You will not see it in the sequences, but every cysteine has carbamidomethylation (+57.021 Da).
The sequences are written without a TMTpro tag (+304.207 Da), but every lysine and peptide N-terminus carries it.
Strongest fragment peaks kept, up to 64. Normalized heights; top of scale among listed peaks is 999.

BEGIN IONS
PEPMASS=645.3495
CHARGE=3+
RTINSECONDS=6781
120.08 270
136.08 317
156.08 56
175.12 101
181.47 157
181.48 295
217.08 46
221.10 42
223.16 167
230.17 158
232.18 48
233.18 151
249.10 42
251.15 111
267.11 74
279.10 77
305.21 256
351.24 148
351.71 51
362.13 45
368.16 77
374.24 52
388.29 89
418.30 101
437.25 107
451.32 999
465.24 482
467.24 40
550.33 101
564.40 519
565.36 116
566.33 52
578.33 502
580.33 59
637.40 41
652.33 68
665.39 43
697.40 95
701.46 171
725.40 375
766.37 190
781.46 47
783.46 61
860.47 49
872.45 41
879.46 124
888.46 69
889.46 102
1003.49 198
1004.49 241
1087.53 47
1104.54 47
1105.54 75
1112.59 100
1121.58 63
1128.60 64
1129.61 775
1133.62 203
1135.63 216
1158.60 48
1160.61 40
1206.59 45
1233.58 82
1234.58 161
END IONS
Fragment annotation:
ion	m/z
imm F	120.08
imm Y	136.08
int(DT)	217.08
int(HL-CO)	223.16
int(EH-H2O)	249.10
int(HL)	251.15
int(EH)	267.11
int(YD)	279.10
whole tag	305.21
y3++	351.24
int(TEH)	368.16
a1	437.25
y1	451.32
b1	465.24
a2	550.33
y2	564.40
b2	578.33
a3	697.40
y3	701.46
b3	725.40
a4	860.47
b4	888.46
b5	1003.49
b5 M+1	1004.49
b6	1104.54
b7	1233.58
Peptide: CIFYDTEHLK - secure
Modified residues: only the fixed ones
Calculated monoisotopic mass: 1933.0265 Da
Intensity explained: 57%
Cleavages seen: 9 of 9
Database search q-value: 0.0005
Order taken from the database: none

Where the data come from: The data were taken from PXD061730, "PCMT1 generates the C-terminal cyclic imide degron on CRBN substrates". Organisms in this study: Homo sapiens and Mus musculus. Sample details: run type: fraction series; material: hippocampus; tmt channels: wild type and Crbn knockout mice (4 each); fraction: 14. The protein sample was treated with trypsin for digestion. Instrument used: Orbitrap Eclipse. Fragmentation used: HCD.